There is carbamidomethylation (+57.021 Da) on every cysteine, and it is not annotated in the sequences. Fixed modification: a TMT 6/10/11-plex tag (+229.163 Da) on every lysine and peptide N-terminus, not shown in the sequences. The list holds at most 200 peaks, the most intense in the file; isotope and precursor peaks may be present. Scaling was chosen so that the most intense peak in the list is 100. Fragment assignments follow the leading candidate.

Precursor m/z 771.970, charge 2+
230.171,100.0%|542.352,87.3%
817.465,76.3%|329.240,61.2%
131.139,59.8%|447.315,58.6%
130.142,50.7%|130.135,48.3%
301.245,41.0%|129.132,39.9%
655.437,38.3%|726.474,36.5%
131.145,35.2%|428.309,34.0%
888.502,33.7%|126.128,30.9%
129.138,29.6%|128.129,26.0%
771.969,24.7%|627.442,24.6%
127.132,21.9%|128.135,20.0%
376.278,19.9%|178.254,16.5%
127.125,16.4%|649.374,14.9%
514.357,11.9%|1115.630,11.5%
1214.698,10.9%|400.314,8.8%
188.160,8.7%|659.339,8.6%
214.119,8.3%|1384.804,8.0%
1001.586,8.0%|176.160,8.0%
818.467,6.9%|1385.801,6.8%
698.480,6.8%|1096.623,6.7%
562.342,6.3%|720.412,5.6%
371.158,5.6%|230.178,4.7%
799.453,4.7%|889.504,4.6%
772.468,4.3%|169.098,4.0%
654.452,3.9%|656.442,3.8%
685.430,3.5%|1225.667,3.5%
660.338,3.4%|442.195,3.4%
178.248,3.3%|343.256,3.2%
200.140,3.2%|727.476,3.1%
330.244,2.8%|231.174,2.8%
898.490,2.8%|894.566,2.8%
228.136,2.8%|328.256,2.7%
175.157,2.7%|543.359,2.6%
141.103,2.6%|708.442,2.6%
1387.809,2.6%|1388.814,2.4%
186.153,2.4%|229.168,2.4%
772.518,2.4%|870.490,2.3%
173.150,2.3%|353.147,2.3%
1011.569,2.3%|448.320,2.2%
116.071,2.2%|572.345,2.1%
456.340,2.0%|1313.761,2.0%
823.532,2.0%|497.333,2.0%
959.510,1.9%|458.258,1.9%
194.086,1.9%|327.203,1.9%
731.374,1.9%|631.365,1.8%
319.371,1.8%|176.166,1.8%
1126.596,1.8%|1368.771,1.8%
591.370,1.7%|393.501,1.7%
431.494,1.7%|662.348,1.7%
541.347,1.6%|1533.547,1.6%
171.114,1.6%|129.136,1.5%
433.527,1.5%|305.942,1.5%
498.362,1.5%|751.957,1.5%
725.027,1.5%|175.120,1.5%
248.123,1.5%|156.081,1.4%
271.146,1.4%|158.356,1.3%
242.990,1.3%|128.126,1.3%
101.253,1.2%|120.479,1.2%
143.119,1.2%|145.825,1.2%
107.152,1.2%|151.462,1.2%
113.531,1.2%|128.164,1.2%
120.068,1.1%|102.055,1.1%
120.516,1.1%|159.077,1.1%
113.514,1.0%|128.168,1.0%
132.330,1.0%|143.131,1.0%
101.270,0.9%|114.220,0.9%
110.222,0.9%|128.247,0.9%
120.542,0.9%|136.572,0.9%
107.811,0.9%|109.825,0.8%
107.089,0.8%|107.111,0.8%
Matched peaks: 376.278 -> y1+ +K, 447.315 -> y2+ +A, 562.342 -> y3+ +D, 649.374 -> y4+ +S, 720.412 -> y5+ +A, 817.465 -> y6+ +P, 888.502 -> y7+ +A, 1001.586 -> y8+ +I, 1115.630 -> y9+ +N, 1214.698 -> y10+ +V, 329.240 -> b1+ +V, 428.309 -> b2+ +V, 542.352 -> b3+ +N, 655.437 -> b4+ +I, 726.474 -> b5+ +A, 823.532 -> b6+ +P, 894.566 -> b7+ +A, 1096.623 -> b9+ +SD, 631.365 -> y4-H2O+, 799.453 -> y6-H2O+, 870.490 -> y7-H2O+, 301.245 -> a1+, 400.314 -> a2+, 514.357 -> a3+, 627.442 -> a4+, 698.480 -> a5+, 771.969 -> prec++, 141.103 -> internal AP-CO, 159.077 -> internal AS, 169.098 -> internal AP, 200.140 -> internal NI-CO, 214.119 -> internal VN, 228.136 -> internal NI, 327.203 -> internal VNI, 371.158 -> internal PASD, 442.195 -> internal PASDA, 230.171 -> intact tag, 126.128 -> reporter, 127.125 -> reporter, 127.132 -> reporter, 128.126 -> reporter, 128.129 -> reporter, 128.135 -> reporter, 129.132 -> reporter, 129.136 -> reporter, 129.138 -> reporter, 130.135 -> reporter, 130.142 -> reporter, 131.139 -> reporter, 131.145 -> reporter, 231.174 -> intact tag isotope, 330.244 -> b1+ isotope, 448.320 -> y2+ isotope, 543.359 -> b3+ isotope, 656.442 -> b4+ isotope, 727.476 -> b5+ isotope, 772.468 -> prec++ isotope, 818.467 -> y6+ isotope, 889.504 -> y7+ isotope
Sequences that fit:
* VVNIAPASDAK (secure, 99%)
Formula: C63[13C]8H121N15[15N]2O20 | Matched intensity: 86% | Bond coverage: 10 of 10 | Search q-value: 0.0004 | Measured neutral mass: 1541.925 Da

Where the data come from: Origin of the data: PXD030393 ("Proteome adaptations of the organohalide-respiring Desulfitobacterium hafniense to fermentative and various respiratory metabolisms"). The sample analysed here came from Desulfitobacterium hafniense DCB-2. Recorded for this sample: strain: DCB-2; material: cells; extract: OFF-Gel peptide fraction; fraction: 06. The sample was digested using trypsin. Fragmentation was carried out by HCD, with Orbitrap Fusion Lumos as the instrument.